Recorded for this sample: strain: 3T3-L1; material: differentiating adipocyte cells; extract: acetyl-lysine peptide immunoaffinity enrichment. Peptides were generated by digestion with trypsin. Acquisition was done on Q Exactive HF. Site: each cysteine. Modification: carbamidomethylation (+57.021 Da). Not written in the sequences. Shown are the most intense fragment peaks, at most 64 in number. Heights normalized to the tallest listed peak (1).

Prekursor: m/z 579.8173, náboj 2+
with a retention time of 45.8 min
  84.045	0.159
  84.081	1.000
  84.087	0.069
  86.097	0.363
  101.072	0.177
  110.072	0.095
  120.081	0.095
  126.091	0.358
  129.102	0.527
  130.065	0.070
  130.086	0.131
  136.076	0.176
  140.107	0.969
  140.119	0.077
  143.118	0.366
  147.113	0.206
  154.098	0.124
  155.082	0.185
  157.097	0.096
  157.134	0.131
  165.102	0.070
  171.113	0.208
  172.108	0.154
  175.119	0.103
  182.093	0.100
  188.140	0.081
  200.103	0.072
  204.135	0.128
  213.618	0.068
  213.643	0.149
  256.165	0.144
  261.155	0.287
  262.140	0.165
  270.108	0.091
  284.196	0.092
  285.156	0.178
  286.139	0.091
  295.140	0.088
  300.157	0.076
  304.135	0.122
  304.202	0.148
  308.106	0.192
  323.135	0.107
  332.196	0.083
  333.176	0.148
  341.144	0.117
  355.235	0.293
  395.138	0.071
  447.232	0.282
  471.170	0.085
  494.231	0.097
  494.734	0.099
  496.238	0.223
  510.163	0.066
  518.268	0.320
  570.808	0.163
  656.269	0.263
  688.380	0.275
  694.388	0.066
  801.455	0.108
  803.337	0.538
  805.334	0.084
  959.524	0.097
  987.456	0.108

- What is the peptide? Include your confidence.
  {"QASALK(+42.01)AWGGK": 0.99}

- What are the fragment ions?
  * 147.113 = y1
* 204.135 = y2
* 261.155 = y3
* 447.232 = y4
* 518.268 = y5
* 688.380 = y6
* 801.455 = y7
* 959.524 = y9
* 200.103 = b2
* 129.102 = y1-H2O
* 130.086 = y1-NH3
* 182.093 = b2-H2O
* 270.108 = b3-NH3
* 341.144 = b4-NH3
* 694.388 = b7-H2O
* 101.072 = a1
* 172.108 = a2
* 570.808 = precursor-H2O 2+
* 355.235 = ALK(+42.01) internal
* 84.045 = imm(Q-NH3)
* 84.081 = imm(K-NH3)
* 86.097 = imm(L/I)
* 126.091 = imm(K(ac)-NH3)
* 143.118 = imm(K(ac))

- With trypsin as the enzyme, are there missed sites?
  Zero.

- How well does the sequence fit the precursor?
  The error is +0.6 ppm, given a calculated m/z of 579.8169.

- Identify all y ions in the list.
  y1, y2, y3, y4, y5, y6, y7 and y9.